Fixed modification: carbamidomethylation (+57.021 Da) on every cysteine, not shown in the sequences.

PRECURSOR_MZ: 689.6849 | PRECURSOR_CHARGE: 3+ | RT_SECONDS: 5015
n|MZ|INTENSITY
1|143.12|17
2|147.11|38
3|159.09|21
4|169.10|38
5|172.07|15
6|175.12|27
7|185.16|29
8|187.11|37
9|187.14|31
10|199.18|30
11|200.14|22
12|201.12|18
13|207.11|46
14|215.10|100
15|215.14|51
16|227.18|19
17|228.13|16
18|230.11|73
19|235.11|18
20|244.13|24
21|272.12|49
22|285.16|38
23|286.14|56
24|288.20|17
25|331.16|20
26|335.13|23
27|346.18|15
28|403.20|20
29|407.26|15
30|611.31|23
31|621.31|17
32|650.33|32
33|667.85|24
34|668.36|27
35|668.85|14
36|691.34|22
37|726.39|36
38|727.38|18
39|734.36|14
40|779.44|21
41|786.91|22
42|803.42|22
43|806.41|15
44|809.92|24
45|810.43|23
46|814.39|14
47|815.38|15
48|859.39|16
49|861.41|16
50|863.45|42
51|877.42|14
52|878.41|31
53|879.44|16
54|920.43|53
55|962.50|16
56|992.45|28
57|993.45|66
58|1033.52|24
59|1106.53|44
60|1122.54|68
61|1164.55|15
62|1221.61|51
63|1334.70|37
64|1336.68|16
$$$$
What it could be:
1) VDAYGNILVCVHGFDFLK | very high
Mods: only the fixed ones
Molecular formula: C96H143N23O26S
Monoisotopic mass: 2066.0295 Da
Share of listed intensity explained: 37%
Fragment annotation:
mz,ion
147.11,y1
187.11,a2
215.10,b2
285.16,internal GNI
286.14,b3
335.13,internal YGN
407.26,y3
611.31,y10++
667.85,y11++
668.36,y11++ isotope
691.34,b13-NH3++
726.39,y6
809.92,y14++
863.45,y7
962.50,y8
1122.54,y9
1221.61,y10
1334.70,y11

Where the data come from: The sample derives from Nasonia vitripennis. Proteolysis: trypsin. Instrument used: Q Exactive HF.